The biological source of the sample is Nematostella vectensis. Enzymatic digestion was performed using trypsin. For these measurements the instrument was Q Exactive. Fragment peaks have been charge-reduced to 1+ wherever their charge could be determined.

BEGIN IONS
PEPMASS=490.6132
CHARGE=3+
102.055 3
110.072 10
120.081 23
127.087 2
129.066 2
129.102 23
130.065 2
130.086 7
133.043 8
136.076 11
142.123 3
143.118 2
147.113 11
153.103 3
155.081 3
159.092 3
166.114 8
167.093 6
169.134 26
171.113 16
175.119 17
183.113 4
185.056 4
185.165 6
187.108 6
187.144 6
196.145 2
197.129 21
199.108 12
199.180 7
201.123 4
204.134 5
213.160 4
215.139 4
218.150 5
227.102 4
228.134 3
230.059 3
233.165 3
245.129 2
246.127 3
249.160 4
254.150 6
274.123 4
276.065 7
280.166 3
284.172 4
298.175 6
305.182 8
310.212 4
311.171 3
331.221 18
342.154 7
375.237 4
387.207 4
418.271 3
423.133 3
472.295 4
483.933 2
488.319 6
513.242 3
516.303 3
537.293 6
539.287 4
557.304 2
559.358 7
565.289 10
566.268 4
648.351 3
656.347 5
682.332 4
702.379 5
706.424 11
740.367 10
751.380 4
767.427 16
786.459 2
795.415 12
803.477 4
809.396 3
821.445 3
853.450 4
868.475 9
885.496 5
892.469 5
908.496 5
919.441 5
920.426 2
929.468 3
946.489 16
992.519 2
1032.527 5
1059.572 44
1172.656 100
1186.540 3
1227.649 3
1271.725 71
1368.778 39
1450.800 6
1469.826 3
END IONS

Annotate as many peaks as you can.
175.119 y1 +R, 331.221 y2 +R, 166.114 y2++, 786.459 y7, 946.489 y8 +C[Carbamidomethyl], 1059.572 y9 +L, 1172.656 y10 +L, 1271.725 y11 +V, 1368.778 y12 +P, 199.108 b2 +TP, 298.175 b3 +V, 656.347 y6-NH3, 929.468 y8-NH3, 280.166 b3-H2O, 171.113 a2, 1469.826 p, 129.066 int GA, 169.134 int PV-CO, 185.165 int VL-CO, 197.129 int PV, 213.160 int VL, 228.134 int GAV, 246.127 int LC[Carbamidomethyl]-CO, 274.123 int LC[Carbamidomethyl], 310.212 int PVL, 387.207 int LLC[Carbamidomethyl], 133.043 Imm-C(cam)

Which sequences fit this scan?
TPVLLC[Carbamidomethyl]IGAVDRR
Posterior probability: 0.99
Runners-up: none